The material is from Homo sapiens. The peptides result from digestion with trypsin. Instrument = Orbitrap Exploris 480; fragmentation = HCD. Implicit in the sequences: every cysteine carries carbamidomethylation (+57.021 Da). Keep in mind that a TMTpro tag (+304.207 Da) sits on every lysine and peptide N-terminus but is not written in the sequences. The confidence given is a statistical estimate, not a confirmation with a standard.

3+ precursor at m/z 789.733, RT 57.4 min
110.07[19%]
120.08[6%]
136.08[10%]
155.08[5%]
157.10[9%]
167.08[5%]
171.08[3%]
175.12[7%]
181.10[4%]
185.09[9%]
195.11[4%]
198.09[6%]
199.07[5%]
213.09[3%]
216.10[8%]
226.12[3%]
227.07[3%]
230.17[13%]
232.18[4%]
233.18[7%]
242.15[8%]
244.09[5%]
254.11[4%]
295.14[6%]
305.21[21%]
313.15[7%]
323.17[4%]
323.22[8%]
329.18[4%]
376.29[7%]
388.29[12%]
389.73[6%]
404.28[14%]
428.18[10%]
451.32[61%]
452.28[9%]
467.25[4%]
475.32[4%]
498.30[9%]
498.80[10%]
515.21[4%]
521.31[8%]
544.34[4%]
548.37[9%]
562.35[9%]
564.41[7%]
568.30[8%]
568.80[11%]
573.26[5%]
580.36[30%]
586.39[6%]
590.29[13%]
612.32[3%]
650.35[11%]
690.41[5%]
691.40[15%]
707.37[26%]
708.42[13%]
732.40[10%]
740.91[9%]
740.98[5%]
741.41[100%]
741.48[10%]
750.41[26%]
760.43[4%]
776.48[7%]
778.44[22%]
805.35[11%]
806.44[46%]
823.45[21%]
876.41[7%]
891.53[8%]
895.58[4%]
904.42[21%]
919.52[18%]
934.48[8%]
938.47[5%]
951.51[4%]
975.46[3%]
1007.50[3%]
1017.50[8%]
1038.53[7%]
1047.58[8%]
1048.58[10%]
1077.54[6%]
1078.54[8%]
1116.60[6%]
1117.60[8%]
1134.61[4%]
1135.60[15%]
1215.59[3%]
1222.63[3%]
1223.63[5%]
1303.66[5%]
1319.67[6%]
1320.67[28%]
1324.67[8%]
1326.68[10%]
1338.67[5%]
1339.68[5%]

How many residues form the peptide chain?
The peptide has 15 residues.

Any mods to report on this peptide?
Yes. On the peptide: phosphorylation on S2.

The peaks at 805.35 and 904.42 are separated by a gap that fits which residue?
Spacing 99.07 -> valine (V), residue mass 99.07.

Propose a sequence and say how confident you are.
FS[Phospho]EGVLQSPSQDQEK
ID confidence: confident

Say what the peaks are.
immonium F = 120.08; int. QSP-H2O = 295.14; whole tag = 305.21; int. QSP = 313.15; int. LQS = 329.18; int. PSQD = 428.18; y1 = 451.32; b1 = 452.28; y5-H2O++ = 467.25; b2-H3PO4 = 521.31; y2-H2O = 562.35; y7++ = 568.30; y2 = 580.36; b3-H3PO4 = 650.35; y3-H2O = 690.41; y3-NH3 = 691.40; b4-H3PO4 = 707.37; y3 = 708.42; b4 = 805.35; b5-H3PO4 = 806.44; y4 = 823.45; a5 = 876.41; b5 = 904.42; b6-H3PO4 = 919.52; y5-NH3 = 934.48; y5 = 951.51; b6 = 1017.50; y6 = 1038.53; b7-H3PO4 = 1047.58; b7-H3PO4 isotope = 1048.58; b8-H3PO4 = 1134.61; y7 = 1135.60; y8 = 1222.63

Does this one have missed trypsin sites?
None.

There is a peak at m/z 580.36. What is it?
m/z 580.36 represents y2, namely the last 2 residues (EK), charge 1+.

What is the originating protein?
182 kDa tankyrase-1-binding protein (TNKS1BP1, Q9C0C2), residues 428 to 442.

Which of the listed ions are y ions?
y1, y2, y3, y4, y5, y6, y7 and y8.